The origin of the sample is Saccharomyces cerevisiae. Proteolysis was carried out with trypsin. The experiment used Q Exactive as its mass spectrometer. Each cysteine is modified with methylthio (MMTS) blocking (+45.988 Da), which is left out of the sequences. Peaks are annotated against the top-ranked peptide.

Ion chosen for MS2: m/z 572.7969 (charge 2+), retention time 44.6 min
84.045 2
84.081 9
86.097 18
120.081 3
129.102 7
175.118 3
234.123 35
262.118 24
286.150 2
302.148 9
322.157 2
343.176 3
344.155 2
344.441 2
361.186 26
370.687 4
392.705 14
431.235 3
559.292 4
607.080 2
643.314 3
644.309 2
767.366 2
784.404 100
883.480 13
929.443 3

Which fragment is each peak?
- 175.118: y1
- 431.235: y3
- 559.292: y4
- 784.404: y6
- 392.705: y6++
- 883.480: y7
- 262.118: b2
- 361.186: b3
- 286.150: y2-NH3
- 343.176: b3-H2O
- 344.155: b3-NH3
- 234.123: a2
- 84.045: immonium Q-NH3
- 120.081: immonium F

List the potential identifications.
NFVPQQQQR
Confidence: 0.99

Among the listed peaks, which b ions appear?
b2 and b3.

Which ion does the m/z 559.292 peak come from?
That's y4 at m/z 559.292, in other words the last 4 residues (QQQR), charge 1+.

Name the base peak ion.
Identity of m/z 784.404: y6 - the last 6 residues (PQQQQR), charge 1+.

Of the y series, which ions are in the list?
y1, y3, y4, y6 and y7.